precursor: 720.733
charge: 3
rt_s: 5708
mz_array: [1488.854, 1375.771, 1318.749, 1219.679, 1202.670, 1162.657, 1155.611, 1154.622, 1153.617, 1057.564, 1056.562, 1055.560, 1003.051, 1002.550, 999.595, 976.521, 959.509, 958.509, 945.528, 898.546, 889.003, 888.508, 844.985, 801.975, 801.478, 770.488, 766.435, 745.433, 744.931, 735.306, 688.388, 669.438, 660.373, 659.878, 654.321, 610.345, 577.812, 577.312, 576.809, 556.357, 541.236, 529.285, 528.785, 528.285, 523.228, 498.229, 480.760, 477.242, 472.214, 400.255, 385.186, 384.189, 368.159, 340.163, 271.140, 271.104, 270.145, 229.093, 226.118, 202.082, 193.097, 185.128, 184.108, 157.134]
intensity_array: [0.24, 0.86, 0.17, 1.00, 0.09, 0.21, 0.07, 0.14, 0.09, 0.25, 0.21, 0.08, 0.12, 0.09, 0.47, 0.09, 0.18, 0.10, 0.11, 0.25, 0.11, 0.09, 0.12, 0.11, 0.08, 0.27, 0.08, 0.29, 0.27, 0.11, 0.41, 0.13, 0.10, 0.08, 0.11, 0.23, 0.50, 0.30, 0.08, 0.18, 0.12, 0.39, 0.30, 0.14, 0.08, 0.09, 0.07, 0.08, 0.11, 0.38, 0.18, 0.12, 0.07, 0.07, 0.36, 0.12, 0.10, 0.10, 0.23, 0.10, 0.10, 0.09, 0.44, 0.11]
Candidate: (cam)-VNNSSLIGVGYTQTLRPGVK 80%
Neutral mass: 2159.177 Da
Assignments:
* 1219.679 = y11
* 1375.771 = y13
* 999.595 = y9
* 688.388 = y13(2+)
* 400.255 = y4
* 271.140 = b2
* 745.433 = y14(2+) isotope
* 744.931 = y14(2+)
* 770.488 = y7
* 898.546 = y8
* 1488.854 = y14
* 610.345 = y11(2+)
* 1162.657 = y10
* 556.357 = y5
* 385.186 = b3
* 1318.749 = y12
* 669.438 = y6
* 1003.051 = y19(2+) isotope
* 541.236 = b5-H2O
* 844.985 = y16(2+)
* 654.321 = b6-H2O
* 945.528 = y18(2+)
* 801.975 = y15(2+) isotope
* 889.003 = y17(2+) isotope
* 472.214 = b4
* 202.082 = NS internal
* 229.093 = NN internal
* 888.508 = y17(2+)
* 1002.550 = y19(2+)
* 659.878 = y12(2+)
* 801.478 = y15(2+)
* 368.159 = b3-NH3

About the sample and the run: Species: Mus musculus. Proteolysis was carried out with trypsin. Tandem mass spectra were obtained on Q Exactive Plus by means of HCD fragmentation.